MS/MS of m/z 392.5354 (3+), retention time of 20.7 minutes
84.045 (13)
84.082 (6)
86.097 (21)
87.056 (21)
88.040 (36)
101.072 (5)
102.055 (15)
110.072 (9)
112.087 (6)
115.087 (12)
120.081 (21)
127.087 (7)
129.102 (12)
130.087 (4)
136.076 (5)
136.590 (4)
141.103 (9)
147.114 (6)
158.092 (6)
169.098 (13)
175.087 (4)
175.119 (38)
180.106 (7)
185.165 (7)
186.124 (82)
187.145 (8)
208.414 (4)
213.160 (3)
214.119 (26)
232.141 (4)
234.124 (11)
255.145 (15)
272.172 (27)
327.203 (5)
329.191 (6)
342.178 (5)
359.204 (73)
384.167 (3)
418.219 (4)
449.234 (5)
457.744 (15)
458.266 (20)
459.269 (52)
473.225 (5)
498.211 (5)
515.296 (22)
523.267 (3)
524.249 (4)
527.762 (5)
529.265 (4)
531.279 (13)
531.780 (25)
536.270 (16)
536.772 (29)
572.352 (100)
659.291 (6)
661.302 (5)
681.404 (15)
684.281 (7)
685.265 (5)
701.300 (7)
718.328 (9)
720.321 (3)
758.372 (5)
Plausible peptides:
  NFRNEGVSPR (99%)
Mods: none; Molecular formula: C49H78N18O16; Precursor error: +0.0 ppm; Bond coverage: 8 of 9; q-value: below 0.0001; Measured neutral mass: 1174.584 Da
Peaks accounted for: 175.119: y1; 272.172: y2; 136.590: y2++; 359.204: y3; 180.106: y3++; 515.296: y5; 457.744: y8++; 531.279: y9++; 418.219: b3; 661.302: b5; 718.328: b6; 158.092: y1-NH3; 255.145: y2-NH3; 342.178: y3-NH3; 449.234: y8-NH3++; 701.300: b6-NH3; 87.056: a1; 234.124: a2; 84.045: E-H2O immonium; 102.055: E immonium; 112.087: R-NH3 immonium; 120.081: F immonium

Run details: The sample was taken from Burkholderia sp. H5.7(2011). Sample conditions: strain: SRS-46; genome: SAMN08567954; material: cells; treatment: untreated (no uranium); dose: 0 µM uranium; time: 1 day; medium: 4 M medium with 0.04% yeast extract. Peptides were produced with trypsin as the protease. Data acquired on Q Exactive.